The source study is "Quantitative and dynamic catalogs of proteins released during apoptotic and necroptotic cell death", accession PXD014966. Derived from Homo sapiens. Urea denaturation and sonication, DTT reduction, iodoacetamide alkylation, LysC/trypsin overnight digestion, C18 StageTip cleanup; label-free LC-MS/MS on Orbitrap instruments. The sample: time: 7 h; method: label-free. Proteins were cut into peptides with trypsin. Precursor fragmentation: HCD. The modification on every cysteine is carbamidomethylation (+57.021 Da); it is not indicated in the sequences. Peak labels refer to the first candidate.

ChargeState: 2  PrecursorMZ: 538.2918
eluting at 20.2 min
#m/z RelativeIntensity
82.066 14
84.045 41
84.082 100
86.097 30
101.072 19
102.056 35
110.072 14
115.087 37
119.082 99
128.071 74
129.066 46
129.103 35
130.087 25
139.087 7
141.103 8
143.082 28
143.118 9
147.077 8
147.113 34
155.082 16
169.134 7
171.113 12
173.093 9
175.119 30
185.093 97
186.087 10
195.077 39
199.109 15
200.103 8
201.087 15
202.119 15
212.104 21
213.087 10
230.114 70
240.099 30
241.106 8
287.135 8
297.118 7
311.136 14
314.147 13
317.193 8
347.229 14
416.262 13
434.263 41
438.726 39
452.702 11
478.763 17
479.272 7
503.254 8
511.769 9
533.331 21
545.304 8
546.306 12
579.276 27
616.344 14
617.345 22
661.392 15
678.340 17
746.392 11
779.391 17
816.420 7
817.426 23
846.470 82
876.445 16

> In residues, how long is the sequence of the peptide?
Peptide length = 10 residues.

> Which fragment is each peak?
147.113 = y1 +K, 347.229 = y3 +SL, 434.263 = y4 +S, 533.331 = y5 +V, 661.392 = y6 +Q, 846.470 = y8 +GQ, 230.114 = b2 +TQ, 287.135 = b3 +G, 129.103 = y1-H2O, 130.087 = y1-NH3, 478.763 = y9-H2O^2+, 212.104 = b2-H2O, 213.087 = b2-NH3, 202.119 = a2, 314.147 = int(QGQ), 84.045 = immonium Q-NH3, 84.082 = immonium K-NH3, 86.097 = immonium L/I, 101.072 = immonium Q

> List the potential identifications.
TQGQQVSSLK
Confidence: firm

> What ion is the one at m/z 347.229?
Peak at m/z 347.229, assigned y3: the last 3 residues (SLK), charge 1+.

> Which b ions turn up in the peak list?
b2 and b3.

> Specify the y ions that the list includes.
y1, y3, y4, y5, y6 and y8.

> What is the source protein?
Enhancer of mRNA-decapping protein 3 (EDC3, Q96F86), residues 388 to 397.